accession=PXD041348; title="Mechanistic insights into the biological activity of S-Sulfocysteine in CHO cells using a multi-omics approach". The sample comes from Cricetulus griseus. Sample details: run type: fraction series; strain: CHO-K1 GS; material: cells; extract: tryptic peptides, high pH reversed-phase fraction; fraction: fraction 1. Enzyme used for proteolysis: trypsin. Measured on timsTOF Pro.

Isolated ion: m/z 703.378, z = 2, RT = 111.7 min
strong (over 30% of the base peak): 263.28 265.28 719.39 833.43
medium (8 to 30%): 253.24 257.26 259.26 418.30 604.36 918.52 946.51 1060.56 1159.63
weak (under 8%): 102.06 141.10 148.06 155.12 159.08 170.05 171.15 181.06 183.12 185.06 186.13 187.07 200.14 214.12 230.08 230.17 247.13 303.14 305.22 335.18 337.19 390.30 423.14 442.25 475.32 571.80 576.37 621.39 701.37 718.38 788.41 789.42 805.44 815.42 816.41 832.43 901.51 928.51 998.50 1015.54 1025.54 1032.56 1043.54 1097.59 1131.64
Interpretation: [+304.2071]-LGEDNINVVE, probability 99%
PTMs: a TMTpro tag on the N-terminus
Formula: C54[13C]7H101N13[15N]2O22
Backbone bonds with an ion: 9 of 9
Protein match: Serine protease 1 (PRSS1, P00760)
Taxon: Bos taurus
Residues whose order the peaks leave open: none
Peak identities: 148.06 y1 | 247.13 y2 | 418.30 b1 | 475.32 b2 | 604.36 b3 | 719.39 b4 | 833.43 b5 | 946.51 b6 | 1060.56 b7 | 1159.63 b8 | 701.37 b4-H2O | 815.42 b5-H2O | 816.41 b5-NH3 | 928.51 b6-H2O | 1043.54 b7-NH3 | 390.30 a1 | 576.37 a3 | 805.44 a5 | 918.52 a6 | 1032.56 a7 | 1131.64 a8 | 305.22 tag ion